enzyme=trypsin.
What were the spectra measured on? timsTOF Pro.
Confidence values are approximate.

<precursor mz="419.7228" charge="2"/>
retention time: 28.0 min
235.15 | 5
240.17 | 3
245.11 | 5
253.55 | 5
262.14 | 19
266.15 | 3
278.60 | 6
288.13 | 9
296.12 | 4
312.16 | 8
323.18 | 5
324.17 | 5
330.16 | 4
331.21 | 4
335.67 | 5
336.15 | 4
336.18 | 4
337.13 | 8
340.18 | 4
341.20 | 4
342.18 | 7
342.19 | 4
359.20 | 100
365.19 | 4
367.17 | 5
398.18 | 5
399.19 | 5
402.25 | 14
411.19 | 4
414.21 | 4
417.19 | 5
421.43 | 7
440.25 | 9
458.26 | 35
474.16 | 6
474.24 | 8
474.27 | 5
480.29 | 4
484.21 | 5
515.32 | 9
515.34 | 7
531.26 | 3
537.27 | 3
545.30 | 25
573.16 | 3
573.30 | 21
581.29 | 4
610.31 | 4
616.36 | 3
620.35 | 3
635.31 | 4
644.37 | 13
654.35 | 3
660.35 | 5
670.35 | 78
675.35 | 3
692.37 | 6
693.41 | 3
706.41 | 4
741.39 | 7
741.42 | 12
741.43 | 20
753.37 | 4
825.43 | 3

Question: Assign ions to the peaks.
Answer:
266.15 b3
312.16 int. PVD
341.20 y3-H2O
342.18 y3-NH3
359.20 y3
573.30 y5
670.35 y6
741.39 y7

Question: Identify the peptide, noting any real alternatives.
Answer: PAPVDPSR - secure, 99%

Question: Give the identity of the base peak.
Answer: m/z 359.20 is y3: the last 3 residues (PSR), charge 1+.

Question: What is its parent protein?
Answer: Peptidase inhibitor, I78 family (CCNA_01765, A0A0H3CA92), residues 70 to 77.

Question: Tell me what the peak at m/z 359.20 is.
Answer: Identity of m/z 359.20: y3 - the last 3 residues (PSR), charge 1+.